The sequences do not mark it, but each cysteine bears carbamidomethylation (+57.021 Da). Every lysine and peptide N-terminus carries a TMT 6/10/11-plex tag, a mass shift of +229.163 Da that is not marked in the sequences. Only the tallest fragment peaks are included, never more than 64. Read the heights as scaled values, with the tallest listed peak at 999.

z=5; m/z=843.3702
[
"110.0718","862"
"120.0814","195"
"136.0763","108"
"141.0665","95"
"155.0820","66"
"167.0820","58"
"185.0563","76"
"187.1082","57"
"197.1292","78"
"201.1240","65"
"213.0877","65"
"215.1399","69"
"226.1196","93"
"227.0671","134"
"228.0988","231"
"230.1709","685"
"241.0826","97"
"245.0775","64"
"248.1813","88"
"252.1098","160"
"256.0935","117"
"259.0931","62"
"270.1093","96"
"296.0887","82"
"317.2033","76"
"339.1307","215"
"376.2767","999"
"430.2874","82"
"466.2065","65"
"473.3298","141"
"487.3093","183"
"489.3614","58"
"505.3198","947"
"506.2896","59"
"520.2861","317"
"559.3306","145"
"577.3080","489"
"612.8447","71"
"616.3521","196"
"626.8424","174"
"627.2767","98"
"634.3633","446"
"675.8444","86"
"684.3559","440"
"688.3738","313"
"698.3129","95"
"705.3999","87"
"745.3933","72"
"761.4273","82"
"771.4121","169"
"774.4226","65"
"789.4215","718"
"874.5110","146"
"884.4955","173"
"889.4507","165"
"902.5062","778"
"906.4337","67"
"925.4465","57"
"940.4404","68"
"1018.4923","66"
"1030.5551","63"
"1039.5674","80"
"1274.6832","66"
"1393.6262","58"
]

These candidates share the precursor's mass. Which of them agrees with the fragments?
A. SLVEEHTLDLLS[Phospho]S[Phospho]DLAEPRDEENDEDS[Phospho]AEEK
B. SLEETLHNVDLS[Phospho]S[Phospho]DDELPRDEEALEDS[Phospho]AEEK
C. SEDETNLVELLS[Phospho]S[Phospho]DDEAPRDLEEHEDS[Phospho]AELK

B, SLEETLHNVDLS[Phospho]S[Phospho]DDELPRDEEALEDS[Phospho]AEEK. Tally of matched b and y ions: 6 for A, 15 for B and 6 for C.

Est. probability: 99%
Fragment matches:
| m/z | ion |
|---|---|
| 110.07 | immonium H |
| 197.13 | internal-TL-H2O |
| 215.14 | internal-TL |
| 227.07 | internal-DE-H2O |
| 230.17 | intact tag |
| 241.08 | internal-EE-H2O |
| 245.08 | internal-DE |
| 252.11 | internal-HN |
| 259.09 | internal-EE |
| 317.20 | b1 |
| 376.28 | y1 |
| 430.29 | b2 |
| 466.21 | internal-HNVD |
| 487.31 | y2-H2O |
| 505.32 | y2 |
| 520.29 | b7^2+ |
| 559.33 | b3 |
| 577.31 | b8^2+ |
| 616.35 | y3-H2O |
| 626.84 | b9^2+ |
| 627.28 | internal-PRDEE |
| 634.36 | y3 |
| 675.84 | b10-NH3^2+ |
| 684.36 | b10^2+ |
| 688.37 | b4 |
| 698.31 | internal-PRDEEA |
| 705.40 | y4 |
| 761.43 | a5 |
| 771.41 | b5-H2O |
| 774.42 | y5-H3PO4 |
| 789.42 | b5 |
| 874.51 | a6 |
| 884.50 | b6-H2O |
| 889.45 | y6-H3PO4 |
| 902.51 | b6 |
| 1018.49 | y7-H3PO4 |
| 1039.57 | b7 |